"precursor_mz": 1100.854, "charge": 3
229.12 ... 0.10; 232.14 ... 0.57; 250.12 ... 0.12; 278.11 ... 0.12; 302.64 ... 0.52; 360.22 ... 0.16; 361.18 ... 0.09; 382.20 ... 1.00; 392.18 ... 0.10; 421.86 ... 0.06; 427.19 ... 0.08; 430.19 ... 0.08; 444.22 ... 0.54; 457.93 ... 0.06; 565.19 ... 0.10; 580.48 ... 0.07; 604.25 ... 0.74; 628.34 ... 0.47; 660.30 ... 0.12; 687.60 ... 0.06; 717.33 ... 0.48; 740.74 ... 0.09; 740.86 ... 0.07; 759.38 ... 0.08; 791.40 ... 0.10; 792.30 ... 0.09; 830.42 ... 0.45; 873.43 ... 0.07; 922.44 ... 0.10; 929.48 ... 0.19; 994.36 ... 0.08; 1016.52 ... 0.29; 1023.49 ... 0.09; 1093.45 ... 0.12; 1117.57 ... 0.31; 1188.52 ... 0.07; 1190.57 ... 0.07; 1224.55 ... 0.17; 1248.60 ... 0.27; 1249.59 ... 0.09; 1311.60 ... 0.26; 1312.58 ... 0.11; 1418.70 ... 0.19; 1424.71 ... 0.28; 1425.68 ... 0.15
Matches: {"NYDGDVQSDVIAQGYGSLGLMTSVLLC[+57.0215]PDGR": "99%"}
Molecular formula: C140H222N38O50S2; Calculated monoisotopic mass: 3299.5438 Da; Bond coverage: 13 of 30; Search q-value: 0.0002; Precursor neutral mass: 3299.540 Da
Identified fragments: y5 604.25, y2 232.14, y4 444.22, y6 717.33, y7 830.42, y10 1117.57, y9 1016.52, y11 1248.60, y8 929.48, y13 1418.70, b2 278.11, b10 1093.45, a2 250.12, b5 565.19, int(DVQS) 430.19, y4-NH3 427.19, b11-H2O 1188.52

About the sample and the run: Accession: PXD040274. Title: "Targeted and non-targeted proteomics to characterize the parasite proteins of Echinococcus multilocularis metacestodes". The origin of the sample is Echinococcus multilocularis. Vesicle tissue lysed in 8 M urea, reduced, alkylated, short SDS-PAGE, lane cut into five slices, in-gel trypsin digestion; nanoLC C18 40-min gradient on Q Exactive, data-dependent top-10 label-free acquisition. Proteins were digested with trypsin. The spectra were recorded with HCD fragmentation.